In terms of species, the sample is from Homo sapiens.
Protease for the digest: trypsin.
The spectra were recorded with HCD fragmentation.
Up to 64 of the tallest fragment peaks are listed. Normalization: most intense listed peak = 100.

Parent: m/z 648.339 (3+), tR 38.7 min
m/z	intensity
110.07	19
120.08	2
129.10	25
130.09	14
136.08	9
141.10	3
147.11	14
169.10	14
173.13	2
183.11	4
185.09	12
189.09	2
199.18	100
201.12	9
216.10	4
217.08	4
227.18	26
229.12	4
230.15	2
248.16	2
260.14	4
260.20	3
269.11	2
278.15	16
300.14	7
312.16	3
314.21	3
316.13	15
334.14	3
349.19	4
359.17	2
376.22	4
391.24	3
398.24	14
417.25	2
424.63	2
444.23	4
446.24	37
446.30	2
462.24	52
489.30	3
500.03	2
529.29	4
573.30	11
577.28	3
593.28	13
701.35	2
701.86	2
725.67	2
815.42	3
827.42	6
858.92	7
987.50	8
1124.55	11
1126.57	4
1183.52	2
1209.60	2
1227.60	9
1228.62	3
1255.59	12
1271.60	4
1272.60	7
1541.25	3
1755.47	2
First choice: ILSEVTRPM(ox)SVHMPAMK [60%] / ILSEVTRPMSVHM(ox)PAMK [40%]
Same sequence; the site is what is uncertain.
Matched peaks for the leading candidate: 147.11: y1, 278.15: y2, 349.19: y3, 446.24: y4, 577.28: y5, 701.35: y12^2+, 858.92: y15^2+, 227.18: b2, 314.21: b3, 129.10: y1-H2O, 130.09: y1-NH3, 260.14: y2-H2O, 391.24: b7-H2O^2+, 199.18: a2, 141.10: internal-PA-CO, 169.10: internal-PA, 173.13: internal-LS-CO, 183.11: internal-LS-H2O, 189.09: internal-SE-CO, 201.12: internal-LS, 217.08: internal-SE, 229.12: internal-EV, 269.11: internal-HM, 300.14: internal-MPA, 316.13: internal-M(ox)SV-H2O, 334.14: internal-M(ox)SV, 110.07: immonium H